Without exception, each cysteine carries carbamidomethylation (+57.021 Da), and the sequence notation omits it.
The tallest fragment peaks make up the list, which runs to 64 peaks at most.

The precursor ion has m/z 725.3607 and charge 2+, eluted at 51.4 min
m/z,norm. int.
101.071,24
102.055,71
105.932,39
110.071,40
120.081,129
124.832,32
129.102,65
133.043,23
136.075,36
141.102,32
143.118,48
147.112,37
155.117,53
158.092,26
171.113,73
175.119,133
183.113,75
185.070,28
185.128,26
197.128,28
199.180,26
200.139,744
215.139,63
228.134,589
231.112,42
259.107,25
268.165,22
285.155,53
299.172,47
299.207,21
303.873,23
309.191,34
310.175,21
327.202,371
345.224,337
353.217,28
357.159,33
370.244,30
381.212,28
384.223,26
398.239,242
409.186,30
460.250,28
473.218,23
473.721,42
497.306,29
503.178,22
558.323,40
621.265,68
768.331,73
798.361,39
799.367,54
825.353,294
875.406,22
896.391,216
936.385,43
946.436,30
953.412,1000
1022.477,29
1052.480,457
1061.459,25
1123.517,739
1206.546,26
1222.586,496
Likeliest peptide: no reliable match
Observed mass: 1448.707 Da

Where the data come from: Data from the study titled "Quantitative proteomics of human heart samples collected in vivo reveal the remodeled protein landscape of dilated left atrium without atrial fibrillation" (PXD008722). Sample organism: Homo sapiens. Sample conditions: material: right atrium biopsy; clinical group: mitral valve regurgitation; fraction: 2. Protease: trypsin. The instrument in this experiment was Q Exactive; ions were fragmented by HCD.